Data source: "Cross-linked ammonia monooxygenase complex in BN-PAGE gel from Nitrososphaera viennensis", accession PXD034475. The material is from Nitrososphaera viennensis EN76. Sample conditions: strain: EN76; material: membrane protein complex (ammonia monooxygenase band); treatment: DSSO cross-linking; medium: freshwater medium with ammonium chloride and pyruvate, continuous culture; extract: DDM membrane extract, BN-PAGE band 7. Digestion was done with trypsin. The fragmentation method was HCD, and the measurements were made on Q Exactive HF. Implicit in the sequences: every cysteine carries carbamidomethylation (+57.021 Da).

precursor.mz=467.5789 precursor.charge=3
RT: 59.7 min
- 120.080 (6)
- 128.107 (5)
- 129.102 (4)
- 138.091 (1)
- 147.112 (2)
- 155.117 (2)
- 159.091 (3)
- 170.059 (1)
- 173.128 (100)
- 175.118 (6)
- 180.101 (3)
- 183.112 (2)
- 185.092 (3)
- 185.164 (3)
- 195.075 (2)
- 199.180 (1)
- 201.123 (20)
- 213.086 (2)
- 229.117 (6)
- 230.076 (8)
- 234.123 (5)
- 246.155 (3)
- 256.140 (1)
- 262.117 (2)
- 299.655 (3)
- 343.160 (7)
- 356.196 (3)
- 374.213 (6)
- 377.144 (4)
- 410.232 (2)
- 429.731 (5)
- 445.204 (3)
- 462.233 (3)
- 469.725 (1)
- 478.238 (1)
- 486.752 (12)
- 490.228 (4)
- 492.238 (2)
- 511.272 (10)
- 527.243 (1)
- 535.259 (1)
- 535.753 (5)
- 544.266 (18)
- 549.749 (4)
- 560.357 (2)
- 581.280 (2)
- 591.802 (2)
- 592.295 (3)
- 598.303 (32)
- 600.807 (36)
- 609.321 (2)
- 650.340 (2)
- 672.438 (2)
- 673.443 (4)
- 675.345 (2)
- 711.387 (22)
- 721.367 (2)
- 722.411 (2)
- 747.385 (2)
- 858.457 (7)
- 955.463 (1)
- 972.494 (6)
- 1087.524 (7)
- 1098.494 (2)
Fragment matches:
120.080  Imm-F
173.128  a2
175.118  y1
183.112  b2-H2O
201.123  b2
229.117  ID internal
230.076  DN internal
234.123  NF-CO internal
246.155  y2
256.140  y4++
262.117  NF internal
299.655  y5++
343.160  IDN internal
356.196  y6++
374.213  y3
377.144  DNF internal
429.731  y7++
462.233  NFLS internal
478.238  y8-NH3++
486.752  y8++
490.228  IDNF internal
511.272  y4
535.259  y9-H2O++
535.753  y9-NH3++
544.266  y9++
581.280  y5-NH3
591.802  y10-H2O++
592.295  y10-NH3++
598.303  y5
600.807  y10++
650.340  y11++
711.387  y6
858.457  y7
955.463  y8-NH3
972.494  y8
1087.524  y9
Top hit: TVIDNFLSHQAR
Confidence: very strong, 99%
PTMs: none
Formula: C61H97N19O19
Monoisotopic mass: 1399.7208 Da
Share of listed intensity explained: 85%
Cleavages seen: 11 of 11
Source protein: Putative glycogen debranching enzyme (NVIE_006100, A0A060HGW7)
Position in protein: 488-499
Species: Nitrososphaera viennensis
Measured neutral mass: 1399.715 Da
Order not fixed by the main ion series: none